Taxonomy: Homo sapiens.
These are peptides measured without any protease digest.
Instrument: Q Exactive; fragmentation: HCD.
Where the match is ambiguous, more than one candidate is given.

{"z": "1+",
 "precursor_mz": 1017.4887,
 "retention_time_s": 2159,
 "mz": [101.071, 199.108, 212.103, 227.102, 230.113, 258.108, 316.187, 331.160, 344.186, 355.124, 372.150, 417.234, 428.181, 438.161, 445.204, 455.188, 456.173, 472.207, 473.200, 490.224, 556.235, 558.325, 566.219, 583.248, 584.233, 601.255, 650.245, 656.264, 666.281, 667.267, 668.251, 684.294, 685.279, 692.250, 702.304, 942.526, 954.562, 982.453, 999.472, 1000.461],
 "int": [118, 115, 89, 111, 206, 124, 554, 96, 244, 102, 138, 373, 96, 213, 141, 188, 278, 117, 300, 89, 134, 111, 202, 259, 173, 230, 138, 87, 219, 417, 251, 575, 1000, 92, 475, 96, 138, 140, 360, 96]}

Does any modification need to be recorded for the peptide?
None.

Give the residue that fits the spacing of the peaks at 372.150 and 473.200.
The residue matching the gap of 101.050 is threonine (T), residue mass 101.048.

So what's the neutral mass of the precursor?
The neutral mass is 1016.481 Da, from (m/z − 1.00728) × 1.

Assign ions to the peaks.
y3 316.187 | y4 417.234 | b2 258.108 | b3 372.150 | b4 473.200 | b5 601.255 | b6 702.304 | b4-H2O 455.188 | b4-NH3 456.173 | b5-H2O 583.248 | b5-NH3 584.233 | b6-H2O 684.294 | b6-NH3 685.279 | a1 101.071 | a2 230.113 | a4 445.204 | p-H2O 999.472 | p-NH3 1000.461 | internal-TP 199.108 | internal-TQT 331.160

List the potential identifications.
QENTQTPTV
P(correct): 99%

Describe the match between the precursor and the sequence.
Theoretical m/z = 1017.4847, thus error = +3.9 ppm.

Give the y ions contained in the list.
y3 and y4.